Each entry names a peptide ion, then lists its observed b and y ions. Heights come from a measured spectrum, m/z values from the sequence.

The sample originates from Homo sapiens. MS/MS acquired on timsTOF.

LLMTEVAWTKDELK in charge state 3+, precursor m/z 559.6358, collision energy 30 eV
(260.197, 43) y2
(358.216, 54) b3
(587.320, 18) b10(2+)
(588.306, 49) b5
(609.822, 39) y10(2+)
(660.346, 100) y11(2+)
(725.866, 47) y12(2+)
(733.409, 49) y6
(782.408, 67) y13(2+)
(919.488, 73) y7
(990.525, 43) y8
(1089.594, 27) y9

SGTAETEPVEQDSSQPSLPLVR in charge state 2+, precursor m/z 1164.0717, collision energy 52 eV
(484.324, 86) y4
(547.236, 33) b6
(676.278, 69) b7
(684.440, 63) y6
(781.493, 76) y7
(872.400, 67) b9
(996.584, 63) y9
(1129.501, 100) b11
(1198.643, 11) y11
(1326.701, 61) y12
(1546.650, 24) b15

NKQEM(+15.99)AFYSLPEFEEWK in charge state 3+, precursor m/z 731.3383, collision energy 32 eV
(333.192, 49) y2
(482.724, 83) y7(2+)
(514.729, 100) b8(2+)
(558.245, 67) b9(2+)
(718.319, 41) b6
(865.387, 89) b7
(930.411, 40) b15(2+)
(964.441, 41) y7
(975.435, 10) y15(2+)
(1077.525, 72) y8
(1115.483, 34) b9
(1164.557, 37) y9

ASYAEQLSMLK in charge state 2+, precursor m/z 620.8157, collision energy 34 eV
(322.140, 35) b3
(391.237, 44) y3
(393.177, 26) b4
(478.269, 75) y4
(522.219, 13) b5
(591.353, 39) y5
(650.278, 50) b6
(719.412, 96) y6
(763.362, 35) b7
(848.455, 64) y7
(919.492, 100) y8
(1082.555, 17) y9
(1169.587, 21) y10

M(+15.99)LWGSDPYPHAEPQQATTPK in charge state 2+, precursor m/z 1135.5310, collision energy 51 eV
(446.261, 54) y4
(447.206, 100) b3
(706.286, 66) b6
(966.403, 27) b8
(999.511, 96) y9

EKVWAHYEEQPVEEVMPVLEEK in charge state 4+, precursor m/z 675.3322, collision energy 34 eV
(518.282, 48) y4
(522.251, 40) b8(2+)
(586.772, 49) b9(2+)
(617.350, 40) y5
(650.801, 24) b10(2+)
(714.403, 39) y6
(813.383, 37) b13(2+)
(845.444, 61) y7
(877.905, 100) b14(2+)
(944.512, 33) y8
(1172.537, 25) b9
(1202.597, 13) y10
(1526.777, 26) y13